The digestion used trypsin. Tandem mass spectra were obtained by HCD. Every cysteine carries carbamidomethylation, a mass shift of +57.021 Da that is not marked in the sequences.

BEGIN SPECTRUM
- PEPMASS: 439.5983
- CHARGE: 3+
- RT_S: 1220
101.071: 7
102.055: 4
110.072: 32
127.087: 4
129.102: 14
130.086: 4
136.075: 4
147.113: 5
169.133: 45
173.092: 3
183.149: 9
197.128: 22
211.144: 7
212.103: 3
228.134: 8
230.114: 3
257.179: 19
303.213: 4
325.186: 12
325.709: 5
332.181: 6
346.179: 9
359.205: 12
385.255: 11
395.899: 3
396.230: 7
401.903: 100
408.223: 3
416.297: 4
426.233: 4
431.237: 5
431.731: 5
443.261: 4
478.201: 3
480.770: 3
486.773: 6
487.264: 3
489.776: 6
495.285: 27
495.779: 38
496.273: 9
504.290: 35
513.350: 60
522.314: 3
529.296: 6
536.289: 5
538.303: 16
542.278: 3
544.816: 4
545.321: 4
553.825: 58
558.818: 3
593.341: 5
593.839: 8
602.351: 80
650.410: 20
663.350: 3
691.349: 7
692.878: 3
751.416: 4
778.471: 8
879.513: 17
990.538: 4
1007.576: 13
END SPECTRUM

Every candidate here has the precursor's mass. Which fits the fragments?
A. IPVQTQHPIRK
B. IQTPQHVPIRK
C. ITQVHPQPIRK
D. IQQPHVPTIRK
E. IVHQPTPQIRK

Best fit: A
Matched ions (b and y): 14 for A, 6 for B, 6 for C, 4 for D and 4 for E.

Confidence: 99%
Peak assignments:
- 401.903: y10^3+
- 602.351: y10^2+
- 513.350: y4
- 553.825: y9^2+
- 169.133: internal-PV-CO
- 495.779: y8-NH3^2+
- 504.290: y8^2+
- 110.072: imm H
- 495.285: y8-H2O^2+
- 197.128: internal-PV
- 650.410: y5
- 257.179: y4^2+
- 879.513: y7
- 129.102: y1-H2O
- 1007.576: y8
- 325.186: internal-PVQ
- 183.149: a2
- 778.471: y6
- 593.839: y10-NH3^2+
- 228.134: internal-VQ
- 101.071: imm Q
- 691.349: internal-PVQTQH
- 211.144: b2
- 593.341: y10-H2O^2+
- 147.113: y1
- 325.709: y5^2+
- 416.297: y3
- 545.321: y9-H2O^2+ isotope
- 130.086: y1-NH3
- 303.213: y2
- 426.233: internal-PVQT
- 990.538: y8-NH3
- 544.816: y9-H2O^2+
- 212.103: internal-QT-H2O
- 230.114: internal-QT